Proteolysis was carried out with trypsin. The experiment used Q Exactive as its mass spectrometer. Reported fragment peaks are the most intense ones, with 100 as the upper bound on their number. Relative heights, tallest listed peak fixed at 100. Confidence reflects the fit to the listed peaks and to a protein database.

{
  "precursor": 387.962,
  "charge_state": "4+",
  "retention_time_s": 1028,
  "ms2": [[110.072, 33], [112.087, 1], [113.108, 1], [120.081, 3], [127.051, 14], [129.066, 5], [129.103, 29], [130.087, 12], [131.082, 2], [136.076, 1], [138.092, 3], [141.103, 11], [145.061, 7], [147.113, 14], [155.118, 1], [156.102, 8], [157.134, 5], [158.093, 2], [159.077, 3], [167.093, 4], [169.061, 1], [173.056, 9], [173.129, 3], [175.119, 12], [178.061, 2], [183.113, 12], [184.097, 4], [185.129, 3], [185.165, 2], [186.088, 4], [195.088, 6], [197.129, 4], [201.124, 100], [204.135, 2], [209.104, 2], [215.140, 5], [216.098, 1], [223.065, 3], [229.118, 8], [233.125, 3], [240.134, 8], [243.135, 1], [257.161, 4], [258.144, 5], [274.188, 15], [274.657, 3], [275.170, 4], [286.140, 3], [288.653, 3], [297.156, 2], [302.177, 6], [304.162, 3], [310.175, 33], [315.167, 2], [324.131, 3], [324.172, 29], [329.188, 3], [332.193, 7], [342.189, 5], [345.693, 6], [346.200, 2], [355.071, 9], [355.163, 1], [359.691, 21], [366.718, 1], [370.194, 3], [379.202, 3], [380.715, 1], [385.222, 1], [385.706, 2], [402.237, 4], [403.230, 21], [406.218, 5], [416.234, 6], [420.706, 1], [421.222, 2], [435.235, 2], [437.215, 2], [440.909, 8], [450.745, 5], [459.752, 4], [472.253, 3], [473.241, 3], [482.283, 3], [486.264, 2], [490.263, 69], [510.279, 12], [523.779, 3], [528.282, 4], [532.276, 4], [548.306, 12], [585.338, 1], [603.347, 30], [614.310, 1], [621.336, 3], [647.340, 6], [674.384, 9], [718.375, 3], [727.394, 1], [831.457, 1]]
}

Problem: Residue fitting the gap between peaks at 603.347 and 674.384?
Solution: The observed gap, 71.037, agrees with the residue mass of alanine (A), 71.037.

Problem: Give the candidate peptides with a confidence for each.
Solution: DLANRPAHALSAGQK (confident, 99%)

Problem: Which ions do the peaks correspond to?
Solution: 147.113 (y1), 275.170 (y2), 138.092 (y2^2+), 332.193 (y3), 403.230 (y4), 490.263 (y5), 603.347 (y6), 302.177 (y6^2+), 674.384 (y7), 440.909 (y13^3+), 229.118 (b2), 129.103 (y1-18), 130.087 (y1-17), 257.161 (y2-18), 258.144 (y2-17), 315.167 (y3-17), 385.222 (y4-18), 472.253 (y5-18), 473.241 (y5-17), 585.338 (y6-18), 201.124 (a2), 129.066 (internal AG), 131.082 (internal SA-28), 157.134 (internal LA-28), 158.093 (internal AN-28), 159.077 (internal SA), 185.129 (internal LA), 186.088 (internal AN), 209.104 (internal AH), 216.098 (internal SAG), 342.189 (internal ANR), 110.072 (Imm-H), 112.087 (Imm-R-17)

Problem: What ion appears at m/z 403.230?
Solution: The signal at m/z 403.230 is annotated y4: the last 4 residues (AGQK), charge 1+.

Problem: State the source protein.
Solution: Cytochrome c biogenesis ATP-binding export protein CcmA (ccmA, P52218), residues 109 to 123.

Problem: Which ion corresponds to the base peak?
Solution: mz=201.124; ion=a2; description=the first 2 residues (DL), charge 1+, minus CO